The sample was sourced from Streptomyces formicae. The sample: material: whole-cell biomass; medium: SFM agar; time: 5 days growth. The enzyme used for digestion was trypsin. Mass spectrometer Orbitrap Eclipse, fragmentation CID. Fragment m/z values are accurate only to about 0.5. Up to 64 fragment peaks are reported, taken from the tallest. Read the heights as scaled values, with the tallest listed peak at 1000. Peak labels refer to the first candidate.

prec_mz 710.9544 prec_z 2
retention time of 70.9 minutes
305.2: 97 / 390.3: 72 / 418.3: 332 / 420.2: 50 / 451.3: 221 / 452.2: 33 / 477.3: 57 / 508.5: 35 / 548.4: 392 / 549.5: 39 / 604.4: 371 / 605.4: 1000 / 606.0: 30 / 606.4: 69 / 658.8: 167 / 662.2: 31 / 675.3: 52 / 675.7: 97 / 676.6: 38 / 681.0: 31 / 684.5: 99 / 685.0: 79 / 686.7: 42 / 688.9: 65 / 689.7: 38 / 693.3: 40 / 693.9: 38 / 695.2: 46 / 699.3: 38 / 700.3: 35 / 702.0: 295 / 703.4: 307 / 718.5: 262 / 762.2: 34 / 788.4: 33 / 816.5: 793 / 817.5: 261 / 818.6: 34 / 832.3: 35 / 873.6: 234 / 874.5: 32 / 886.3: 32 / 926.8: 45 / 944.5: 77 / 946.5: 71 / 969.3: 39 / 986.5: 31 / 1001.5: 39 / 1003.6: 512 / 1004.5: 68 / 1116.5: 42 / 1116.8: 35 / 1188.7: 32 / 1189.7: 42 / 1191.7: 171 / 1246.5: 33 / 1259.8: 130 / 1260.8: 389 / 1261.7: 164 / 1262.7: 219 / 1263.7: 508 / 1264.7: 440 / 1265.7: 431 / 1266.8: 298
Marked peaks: 451.3: y1 +K(tmtpro), 548.4: y2 +P, 605.4: y3 +G, 718.5: y4 +I, 817.5: y5 +V, 1003.6: y7 +GE, 418.3: b1 +(tmtpro)-I, 604.4: b3 +GE, 703.4: b4 +V, 816.5: b5 +I, 873.6: b6 +G, 986.5: y7-NH3, 390.3: a1, 702.0: parent-H2O^2, 452.2: y1 M+1, 549.5: y2 M+1, 818.6: y5 M+1, 874.5: b6 M+1, 1004.5: y7 M+1
Leading candidate: (tmtpro)-IGEVIGPK(tmtpro)
Confidence in the match: 0.99
Elemental formula: C53[13C]14H115N11[15N]4O17; Precursor error: -0.3 ppm; Intensity explained: 53%; Species: Streptomyces formicae; Measured neutral mass: 1419.894 Da; Stretches of unproven order: G2-E3